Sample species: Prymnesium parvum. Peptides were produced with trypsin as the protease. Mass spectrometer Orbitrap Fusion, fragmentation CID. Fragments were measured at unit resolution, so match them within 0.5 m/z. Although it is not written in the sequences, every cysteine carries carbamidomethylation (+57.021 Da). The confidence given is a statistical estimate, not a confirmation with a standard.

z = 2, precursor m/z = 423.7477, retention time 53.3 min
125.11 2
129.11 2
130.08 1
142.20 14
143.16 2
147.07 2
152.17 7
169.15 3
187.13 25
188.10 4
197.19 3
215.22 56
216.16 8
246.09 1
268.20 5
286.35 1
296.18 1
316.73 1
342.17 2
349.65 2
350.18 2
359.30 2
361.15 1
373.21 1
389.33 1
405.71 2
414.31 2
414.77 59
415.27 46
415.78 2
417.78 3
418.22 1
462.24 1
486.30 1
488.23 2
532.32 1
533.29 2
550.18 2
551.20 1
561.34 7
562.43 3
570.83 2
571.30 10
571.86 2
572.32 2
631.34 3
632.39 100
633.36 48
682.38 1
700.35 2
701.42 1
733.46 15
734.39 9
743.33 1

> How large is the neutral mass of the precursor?
With 1.00728 as the proton mass, (m/z − 1.00728) × 2 = 845.481 Da.

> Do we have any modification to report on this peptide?
No modifications to list.

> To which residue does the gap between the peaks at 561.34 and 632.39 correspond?
The difference is 71.05, which corresponds to alanine (A), residue mass 71.04.

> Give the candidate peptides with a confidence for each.
LTASDLVK, probability 99%

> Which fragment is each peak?
* 129.11 = y1-H2O
* 187.13 = a2
* 197.19 = b2-H2O
* 215.22 = b2
* 268.20 = b3-H2O
* 359.30 = y3
* 414.77 = precursor-H2O²⁺
* 561.34 = y5
* 562.43 = y5 13C
* 632.39 = y6
* 633.36 = y6 13C
* 733.46 = y7

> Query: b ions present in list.
b2.

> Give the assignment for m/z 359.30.
The annotation at m/z 359.30 is y3, which stands for the last 3 residues (LVK), charge 1+.

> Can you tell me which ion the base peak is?
The ion y6 gives the peak at m/z 632.39; it corresponds to the last 6 residues (ASDLVK), charge 1+.

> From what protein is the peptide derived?
Sugar phosphate transporter domain-containing protein (AB1Y20_005503, A0AB34J6Q9), residues 85 to 92.